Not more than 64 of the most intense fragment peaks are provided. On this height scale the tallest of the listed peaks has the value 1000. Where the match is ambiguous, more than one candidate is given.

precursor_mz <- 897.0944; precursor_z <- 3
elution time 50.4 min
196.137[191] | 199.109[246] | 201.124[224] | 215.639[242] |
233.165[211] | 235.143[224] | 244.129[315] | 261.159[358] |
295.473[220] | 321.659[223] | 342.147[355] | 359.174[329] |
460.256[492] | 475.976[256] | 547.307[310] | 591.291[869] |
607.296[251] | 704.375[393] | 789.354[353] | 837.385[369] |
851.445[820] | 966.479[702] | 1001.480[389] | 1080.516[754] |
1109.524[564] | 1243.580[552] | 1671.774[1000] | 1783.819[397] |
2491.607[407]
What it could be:
* NPFSLDSKEPTTEYNDFIMGEVR [0.90]
PTMs: none; Formula: C118H177N29O41S; Calculated mass: 2688.2377 Da; Precursor mass error: +8.8 ppm; Explained intensity: 64%; Protein: Pyruvate:ferredoxin oxidoreductase (nifJ, B0MBA7); Residues the ladder does not order: N1-F3, S4-E9, P10-E13, G20-R23
Fragment matches: int(PT) = 199.109, int(SL) = 201.124, int(FI-CO) = 233.165, int(FI) = 261.159, b3-NH3 = 342.147, b3 = 359.174, y4 = 460.256, y5 = 591.291, y6 = 704.375, y7 = 851.445, y8 = 966.479, y9 = 1080.516, y10 = 1243.580, y14 = 1671.774, y15-NH3 = 1783.819

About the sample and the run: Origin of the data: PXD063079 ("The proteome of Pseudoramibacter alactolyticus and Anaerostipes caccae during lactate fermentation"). The study covers Anaerostipes caccae and Pseudoramibacter alactolyticus. Conditions of this sample: material: cells; time: mid-exponential phase. Digestion of the proteins employed trypsin. MS instrument: Q Exactive | fragmentation: HCD.